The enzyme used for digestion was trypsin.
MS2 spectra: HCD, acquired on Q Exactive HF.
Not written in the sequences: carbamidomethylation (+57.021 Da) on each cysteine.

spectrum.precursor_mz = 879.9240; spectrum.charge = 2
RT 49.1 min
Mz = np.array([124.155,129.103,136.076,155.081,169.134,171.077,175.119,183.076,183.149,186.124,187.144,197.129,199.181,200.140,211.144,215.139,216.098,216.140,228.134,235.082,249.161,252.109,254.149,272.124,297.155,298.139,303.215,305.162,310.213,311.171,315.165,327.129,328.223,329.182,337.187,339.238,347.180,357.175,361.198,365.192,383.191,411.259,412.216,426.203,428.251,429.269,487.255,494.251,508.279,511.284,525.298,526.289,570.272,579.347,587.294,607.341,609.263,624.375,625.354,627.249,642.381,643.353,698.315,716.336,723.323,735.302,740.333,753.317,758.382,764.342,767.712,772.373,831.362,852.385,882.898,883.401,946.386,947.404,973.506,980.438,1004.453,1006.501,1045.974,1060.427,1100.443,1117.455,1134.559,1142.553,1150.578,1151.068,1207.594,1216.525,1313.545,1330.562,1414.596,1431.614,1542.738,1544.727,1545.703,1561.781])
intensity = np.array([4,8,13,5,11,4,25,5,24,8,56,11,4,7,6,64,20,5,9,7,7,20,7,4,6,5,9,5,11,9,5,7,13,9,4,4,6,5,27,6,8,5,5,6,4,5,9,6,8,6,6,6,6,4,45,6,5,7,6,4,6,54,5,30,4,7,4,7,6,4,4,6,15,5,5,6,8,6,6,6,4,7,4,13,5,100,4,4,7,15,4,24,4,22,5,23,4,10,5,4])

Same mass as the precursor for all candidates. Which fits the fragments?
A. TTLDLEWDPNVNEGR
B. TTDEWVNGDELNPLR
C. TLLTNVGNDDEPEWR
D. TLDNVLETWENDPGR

C, that is, TLLTNVGNDDEPEWR. Matched b and y ions stand at 1 for A, 1 for B, 15 for C and 3 for D.

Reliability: 99%
Ions assigned: y_1 175.119, a_2 187.144, b_2-H2O 197.129, b_2 215.139, internal-TN 216.098, internal-TNV-H2O 297.155, b_3-H2O 310.213, internal-LTN-H2O 311.171, internal-TNV 315.165, b_3 328.223, internal-LTN 329.182, y_2 361.198, b_4-H2O 411.259, internal-LTNV 428.251, b_4 429.269, b_5-H2O 525.298, b_5-NH3 526.289, y_4-NH3 570.272, y_4 587.294, b_6-H2O 624.375, b_6-NH3 625.354, b_6 642.381, y_5 716.336, y_13-NH3++ 764.342, y_6 831.362, y_7 946.386, y_8 1060.427, y_9 1117.455, y_10 1216.525, y_11-NH3 1313.545, y_11 1330.562, y_12-NH3 1414.596, y_12 1431.614